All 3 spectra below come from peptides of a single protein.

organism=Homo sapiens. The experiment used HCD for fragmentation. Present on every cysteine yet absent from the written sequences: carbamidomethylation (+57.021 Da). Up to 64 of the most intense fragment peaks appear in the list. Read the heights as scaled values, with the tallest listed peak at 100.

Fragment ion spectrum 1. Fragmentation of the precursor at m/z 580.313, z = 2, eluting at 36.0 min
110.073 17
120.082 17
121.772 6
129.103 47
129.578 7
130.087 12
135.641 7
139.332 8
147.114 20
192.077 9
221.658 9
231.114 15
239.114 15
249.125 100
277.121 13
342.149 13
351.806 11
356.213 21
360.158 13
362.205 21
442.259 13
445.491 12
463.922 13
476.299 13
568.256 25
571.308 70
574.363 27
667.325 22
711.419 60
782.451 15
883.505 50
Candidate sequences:
1) EFTAHVLSQK	0.99
Peak assignments: y1 +K at 147.114; y3 +SQ at 362.205; y5 +VL at 574.363; y6 +H at 711.419; y6 2+ at 356.213; y7 +A at 782.451; y8 +T at 883.505; y8 2+ at 442.259; b2 +EF at 277.121; y1-H2O at 129.103; y1-NH3 at 130.087; b3-H2O at 360.158; b5-H2O at 568.256; b6-H2O at 667.325; a2 at 249.125; parent-H2O 2+ at 571.308; immonium H at 110.073; immonium F at 120.082

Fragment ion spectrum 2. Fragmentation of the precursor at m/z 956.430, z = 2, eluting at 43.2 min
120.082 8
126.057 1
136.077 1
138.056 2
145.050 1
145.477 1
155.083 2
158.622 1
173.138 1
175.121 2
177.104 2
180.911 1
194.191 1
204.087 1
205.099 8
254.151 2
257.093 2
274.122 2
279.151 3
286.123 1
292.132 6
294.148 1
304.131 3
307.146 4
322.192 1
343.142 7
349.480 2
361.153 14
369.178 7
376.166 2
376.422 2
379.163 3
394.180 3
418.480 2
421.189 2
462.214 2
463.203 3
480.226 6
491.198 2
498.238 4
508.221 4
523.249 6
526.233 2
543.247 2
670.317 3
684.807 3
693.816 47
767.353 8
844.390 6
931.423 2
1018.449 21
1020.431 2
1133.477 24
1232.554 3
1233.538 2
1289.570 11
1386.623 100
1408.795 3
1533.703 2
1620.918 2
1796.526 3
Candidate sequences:
1) GFSSFPGVDSSSSFSSSSR	0.99
Peak assignments: y1 +R at 175.121; y5 at 523.249; y6 +F at 670.317; y8 +SS at 844.390; y9 +S at 931.423; y10 +S at 1018.449; y11 +D at 1133.477; y12 +V at 1232.554; y13 +G at 1289.570; y14 +P at 1386.623; y14 2+ at 693.816; y15 +F at 1533.703; y15 2+ at 767.353; b2 +GF at 205.099; b3 +S at 292.132; b4 +S at 379.163; b5 +F at 526.233; y14-H2O 2+ at 684.807; b3-H2O at 274.122; b4-H2O at 361.153; b5-H2O at 508.221; a2 at 177.104; a5 at 498.238; int(PG) at 155.083; int(PGV) at 254.151; int(PGVD) at 369.178; int(PGVDSS) at 543.247; immonium F at 120.082

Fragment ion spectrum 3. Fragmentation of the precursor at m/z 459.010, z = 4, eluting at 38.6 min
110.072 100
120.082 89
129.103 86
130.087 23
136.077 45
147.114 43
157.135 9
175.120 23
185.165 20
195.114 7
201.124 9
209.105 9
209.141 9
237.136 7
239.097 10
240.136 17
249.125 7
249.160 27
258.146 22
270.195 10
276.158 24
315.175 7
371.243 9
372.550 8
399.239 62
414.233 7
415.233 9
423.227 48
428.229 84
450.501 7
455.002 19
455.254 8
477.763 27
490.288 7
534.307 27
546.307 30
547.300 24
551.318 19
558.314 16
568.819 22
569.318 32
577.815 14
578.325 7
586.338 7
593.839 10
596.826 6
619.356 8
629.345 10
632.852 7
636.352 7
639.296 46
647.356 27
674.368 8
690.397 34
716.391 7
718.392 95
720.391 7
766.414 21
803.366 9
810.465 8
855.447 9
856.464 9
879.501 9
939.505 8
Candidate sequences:
1) RLEFTAHVLSQKFEK	0.99
Peak assignments: y1 +K at 147.114; y2 +E at 276.158; y3 +F at 423.227; y4 +K at 551.318; y6 +SQ at 766.414; y7 +L at 879.501; y9 2+ +HV at 558.314; y9 3+ at 372.550; y10 2+ +A at 593.839; b2 +RL at 270.195; b3 +E at 399.239; b4 +F at 546.307; b5 +T at 647.356; b6 +A at 718.392; b7 +H at 855.447; b7 2+ at 428.229; b8 2+ +V at 477.763; b9 2+ +L at 534.307; b10 2+ +S at 577.815; y1-H2O at 129.103; y1-NH3 at 130.087; y2-H2O at 258.146; b5-H2O at 629.345; b5-H2O 2+ at 315.175; b10-H2O 2+ at 568.819; b10-NH3 2+ at 569.318; b11-H2O 2+ at 632.852; a3 at 371.243; a5 at 619.356; a6 at 690.397; int(LS) at 201.124; int(AH) at 209.105; int(HV-CO) at 209.141; int(HV) at 237.136; int(FT) at 249.125; immonium H at 110.072; immonium F at 120.082

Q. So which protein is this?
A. Olfactomedin-4 (OLFM4, Q6UX06).

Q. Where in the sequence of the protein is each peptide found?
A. GFSSFPGVDSSSSFSSSSR (33-51), RLEFTAHVLSQKFEK (101-115), EFTAHVLSQK (103-112).

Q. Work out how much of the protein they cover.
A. 7%, that is 34 of 510 residues.